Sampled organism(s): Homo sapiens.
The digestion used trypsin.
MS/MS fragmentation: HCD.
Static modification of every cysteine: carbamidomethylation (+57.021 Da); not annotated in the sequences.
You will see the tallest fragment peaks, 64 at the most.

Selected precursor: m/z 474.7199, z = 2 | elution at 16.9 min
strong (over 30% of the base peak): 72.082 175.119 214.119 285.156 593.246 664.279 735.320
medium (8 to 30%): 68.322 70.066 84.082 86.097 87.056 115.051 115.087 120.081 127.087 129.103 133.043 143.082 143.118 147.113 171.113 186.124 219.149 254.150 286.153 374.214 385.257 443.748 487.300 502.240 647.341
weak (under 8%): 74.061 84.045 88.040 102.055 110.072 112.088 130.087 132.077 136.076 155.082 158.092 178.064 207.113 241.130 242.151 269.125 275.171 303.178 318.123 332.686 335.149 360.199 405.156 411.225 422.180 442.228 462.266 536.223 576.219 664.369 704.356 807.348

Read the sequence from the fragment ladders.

From precursor m/z 474.7199 and charge 2+, the neutral mass comes to 947.425 Da.

Reading from the C-terminal end, the y series starts at water plus a proton (19.018):
y1 175.119: +156.101 = R
y2 335.149: +160.030 = C(+57.02)
y3 422.180: +87.031 = S
y4 536.223: +114.043 = N
y5 593.246: +57.023 = G
y6 664.279: +71.033 = A
y7 735.320: +71.041 = A
Step from the final y ion to the whole peptide (MH+): 213.11 = a gap that may be G + R, or N + V (this step gives no order)

The b-ion series, read from the N-terminus, with a start of 1.007 (one proton):
b 115.051: +114.044 = a gap consistent with N, or G + G
b 214.119: +99.068 = V
b 285.156: +71.037 = A

These steps get as far as <114.044>VAAGNSCR, leaving the gaps open.

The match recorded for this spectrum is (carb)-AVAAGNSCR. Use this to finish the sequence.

(carb)-A accounts for the 114.044 gap (calc. 114.043).
The whole peptide comes to 947.424 Da, against 947.425 measured.

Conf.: high
Ions assigned:
175.119  y1 +R
335.149  y2 +C
422.180  y3 +S
536.223  y4 +N
593.246  y5 +G
664.279  y6 +A
735.320  y7 +A
115.051  b1 +(carb)-A
214.119  b2 +V
285.156  b3 +A
158.092  y1-NH3
318.123  y2-NH3
405.156  y3-NH3
576.219  y5-NH3
87.056  a1
186.124  a2
115.087  internal AA-CO
143.082  internal AA
143.118  internal VA-CO
171.113  internal VA
242.151  internal VAA
72.082  imm. V
112.088  imm. R-NH3
133.043  imm. C(cam)